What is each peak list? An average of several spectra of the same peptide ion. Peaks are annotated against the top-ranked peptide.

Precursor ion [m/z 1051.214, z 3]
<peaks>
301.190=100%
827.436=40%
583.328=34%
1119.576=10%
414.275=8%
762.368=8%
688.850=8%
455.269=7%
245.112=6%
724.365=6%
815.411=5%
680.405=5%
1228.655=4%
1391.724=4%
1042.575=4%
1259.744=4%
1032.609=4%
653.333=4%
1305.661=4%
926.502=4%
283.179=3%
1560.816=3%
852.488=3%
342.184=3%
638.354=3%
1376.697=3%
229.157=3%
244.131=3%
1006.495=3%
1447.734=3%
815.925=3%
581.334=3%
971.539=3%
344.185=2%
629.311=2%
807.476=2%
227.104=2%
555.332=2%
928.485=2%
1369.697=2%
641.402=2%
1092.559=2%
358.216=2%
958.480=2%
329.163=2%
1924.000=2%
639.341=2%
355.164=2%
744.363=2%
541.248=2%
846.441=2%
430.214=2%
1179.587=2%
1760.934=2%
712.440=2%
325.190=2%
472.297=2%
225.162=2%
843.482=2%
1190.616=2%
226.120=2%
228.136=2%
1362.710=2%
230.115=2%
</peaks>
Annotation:
ion	m/z
y3	301.190
y4	414.275
y6	641.402
y7	712.440
y8	843.482
y9	971.539
y10	1042.575
y11	1228.655
y12	1391.724
b8	762.368
b9²⁺	430.214
b10	1006.495
b11	1119.576
b12	1305.661
b12²⁺	653.333
b13	1376.697
b13²⁺	688.850
b14	1447.734
b14²⁺	724.365
b15	1560.816
b17	1760.934
b18	1924.000
b25²⁺	1369.697
y3-H2O	283.179
b8-H2O	744.363
int(NL)	228.136
int(DK)	244.131
int(WAA)	329.163
int(PFI)	358.216
Top candidate: SSVSSDKAPFIWAALSLYWAQMANLIPGK (confidence 99%)
Elemental formula: C147H223N35O40S; Matched intensity: 55%; Cleavages seen: 17 of 28; Protein's organism: Escherichia coli; Residues the ladder does not order: S1-A8, S16-L17, N24-L25, P27-K29

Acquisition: The material is from Escherichia coli. MS2 fragmentation method: HCD.